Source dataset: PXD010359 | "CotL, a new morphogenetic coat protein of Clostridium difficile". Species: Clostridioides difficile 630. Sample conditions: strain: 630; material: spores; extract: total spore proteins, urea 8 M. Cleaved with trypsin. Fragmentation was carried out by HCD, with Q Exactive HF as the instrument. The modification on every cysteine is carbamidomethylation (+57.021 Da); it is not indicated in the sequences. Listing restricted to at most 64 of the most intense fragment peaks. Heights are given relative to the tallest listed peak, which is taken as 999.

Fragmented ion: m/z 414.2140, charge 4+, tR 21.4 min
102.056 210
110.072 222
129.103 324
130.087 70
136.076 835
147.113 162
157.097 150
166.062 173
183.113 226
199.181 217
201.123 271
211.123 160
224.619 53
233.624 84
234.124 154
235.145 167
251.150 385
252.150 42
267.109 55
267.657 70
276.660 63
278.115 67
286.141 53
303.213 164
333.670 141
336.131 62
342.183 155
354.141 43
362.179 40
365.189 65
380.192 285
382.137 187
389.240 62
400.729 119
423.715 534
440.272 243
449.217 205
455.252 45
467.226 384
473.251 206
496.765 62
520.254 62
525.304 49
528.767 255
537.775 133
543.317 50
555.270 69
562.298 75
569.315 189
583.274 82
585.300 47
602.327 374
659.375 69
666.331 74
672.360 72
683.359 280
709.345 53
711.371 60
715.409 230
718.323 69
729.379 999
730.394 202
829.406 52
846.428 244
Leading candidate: IHESIEVYNEHRK (confidence 99%)
Theoretical neutral mass: 1652.8271 Da | Backbone bonds with an ion: 11 of 12 | Protein: (R)-2-hydroxyisocaproyl-CoA dehydratase beta subunit (hadC, Q5U923) | Taxon: Clostridioides difficile | Measured neutral mass: 1652.827 Da
Peak identities: y1 at 147.11, y2 at 303.21, y3 at 440.27, y4 at 569.32, y5 at 683.36, y5++ at 342.18, y6 at 846.43, y6++ at 423.72, y7++ at 473.25, y8++ at 537.78, b2 at 251.15, b3 at 380.19, b4 at 467.23, b6 at 709.35, y1-H2O at 129.10, y1-NH3 at 130.09, y5-NH3 at 666.33, y5-NH3++ at 333.67, y6-NH3 at 829.41, y8-H2O++ at 528.77, y9-H2O++ at 585.30, b3-H2O at 362.18, b4-H2O at 449.22, b5-H2O at 562.30, int. SI-H2O at 183.11, int. SI at 201.12, int. HE at 267.11, int. YN at 278.12, int. HES-H2O at 336.13, int. HES at 354.14, imm. E at 102.06, imm. H at 110.07, imm. Y at 136.08